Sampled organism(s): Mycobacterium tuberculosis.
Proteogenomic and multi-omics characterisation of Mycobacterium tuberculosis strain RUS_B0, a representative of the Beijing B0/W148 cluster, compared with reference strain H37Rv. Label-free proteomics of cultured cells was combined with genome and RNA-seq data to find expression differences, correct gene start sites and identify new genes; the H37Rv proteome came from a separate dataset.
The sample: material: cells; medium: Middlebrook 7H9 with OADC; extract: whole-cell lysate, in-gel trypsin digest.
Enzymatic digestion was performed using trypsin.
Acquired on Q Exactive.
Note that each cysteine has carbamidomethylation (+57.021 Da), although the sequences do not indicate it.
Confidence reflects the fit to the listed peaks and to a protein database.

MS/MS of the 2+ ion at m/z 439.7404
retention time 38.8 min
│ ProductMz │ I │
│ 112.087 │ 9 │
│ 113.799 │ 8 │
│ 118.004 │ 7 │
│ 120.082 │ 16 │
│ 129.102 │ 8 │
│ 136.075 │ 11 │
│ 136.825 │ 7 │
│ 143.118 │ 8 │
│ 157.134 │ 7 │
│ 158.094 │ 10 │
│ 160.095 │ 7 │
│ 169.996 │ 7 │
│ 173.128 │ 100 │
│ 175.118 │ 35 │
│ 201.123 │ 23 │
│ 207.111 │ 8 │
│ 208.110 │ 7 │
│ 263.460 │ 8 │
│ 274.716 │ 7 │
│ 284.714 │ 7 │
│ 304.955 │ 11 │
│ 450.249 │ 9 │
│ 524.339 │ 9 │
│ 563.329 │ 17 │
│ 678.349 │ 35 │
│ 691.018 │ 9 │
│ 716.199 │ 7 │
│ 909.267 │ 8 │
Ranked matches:
  SLDLQFR	95%
PTMs: none
Formula: C39H63N11O12
Calculated mass: 877.4658 Da
Error: +0.5 ppm
Share of listed intensity explained: 63%
Bond coverage: 4 of 6
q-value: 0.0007
Neutral mass: 877.466 Da
Assignments: imm R-17 = 112.09 | imm F = 120.08 | y1-17 = 158.09 | a2 = 173.13 | y1 = 175.12 | b2 = 201.12 | y3 = 450.25 | y4 = 563.33 | y5 = 678.35